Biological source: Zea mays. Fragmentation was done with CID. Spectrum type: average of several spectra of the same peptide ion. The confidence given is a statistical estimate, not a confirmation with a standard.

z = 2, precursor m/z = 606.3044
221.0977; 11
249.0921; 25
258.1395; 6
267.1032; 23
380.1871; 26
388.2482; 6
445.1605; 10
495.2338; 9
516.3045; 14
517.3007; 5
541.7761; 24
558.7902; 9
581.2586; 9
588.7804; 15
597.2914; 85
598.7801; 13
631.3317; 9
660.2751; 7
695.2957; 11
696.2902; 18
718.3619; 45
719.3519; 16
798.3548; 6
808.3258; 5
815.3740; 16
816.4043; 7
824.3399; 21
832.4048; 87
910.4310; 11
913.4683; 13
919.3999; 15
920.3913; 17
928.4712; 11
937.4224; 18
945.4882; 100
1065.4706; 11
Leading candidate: EHLNSDQLQK
ID confidence: very high, 99%
Runners-up: n/a
Monoisotopic mass: 1210.5942 Da | Matched intensity: 82% | Cleavages seen: 9 of 9
Interpreted peaks:
249.0921  b2-H2O
258.1395  y2-NH3
267.1032  b2
380.1871  b3
388.2482  y3
445.1605  int NSDQ
516.3045  y4
517.3007  y4 13C
541.7761  y9++
581.2586  b5
597.2914  parent-H2O++
631.3317  y5
696.2902  b6
718.3619  y6
815.3740  y7-NH3
824.3399  b7
832.4048  y7
919.3999  b8-H2O
920.3913  b8-NH3
928.4712  y8-NH3
937.4224  b8
945.4882  y8
1065.4706  b9